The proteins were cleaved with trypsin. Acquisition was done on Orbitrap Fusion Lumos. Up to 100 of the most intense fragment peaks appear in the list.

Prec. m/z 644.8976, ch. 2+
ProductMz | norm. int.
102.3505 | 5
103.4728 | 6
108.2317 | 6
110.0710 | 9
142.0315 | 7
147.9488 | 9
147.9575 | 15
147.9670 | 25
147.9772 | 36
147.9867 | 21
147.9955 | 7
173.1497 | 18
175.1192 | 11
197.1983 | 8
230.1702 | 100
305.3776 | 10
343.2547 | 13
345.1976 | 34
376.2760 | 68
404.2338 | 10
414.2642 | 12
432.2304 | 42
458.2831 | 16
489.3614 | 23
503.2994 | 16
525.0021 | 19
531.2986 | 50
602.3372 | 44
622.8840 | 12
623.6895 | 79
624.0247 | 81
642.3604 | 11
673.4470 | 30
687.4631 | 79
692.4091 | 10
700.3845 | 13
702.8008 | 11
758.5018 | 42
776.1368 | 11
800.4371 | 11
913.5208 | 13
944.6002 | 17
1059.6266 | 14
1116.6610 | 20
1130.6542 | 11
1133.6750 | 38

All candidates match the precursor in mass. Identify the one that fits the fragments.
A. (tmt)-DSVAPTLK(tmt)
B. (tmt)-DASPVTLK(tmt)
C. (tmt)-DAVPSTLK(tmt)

Option A. In terms of matched b and y ions, the counts are 11 for A, 6 for B and 6 for C.

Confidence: 99%
Identified fragments: whole tag at 230.1702 | b1 at 345.1976 | y1 at 376.2760 | a2 at 404.2338 | b2 at 432.2304 | y2 at 489.3614 | a3 at 503.2994 | b3 at 531.2986 | b4 at 602.3372 | y4 at 687.4631 | y5 at 758.5018 | b6 at 800.4371 | b7 at 913.5208 | y7 at 944.6002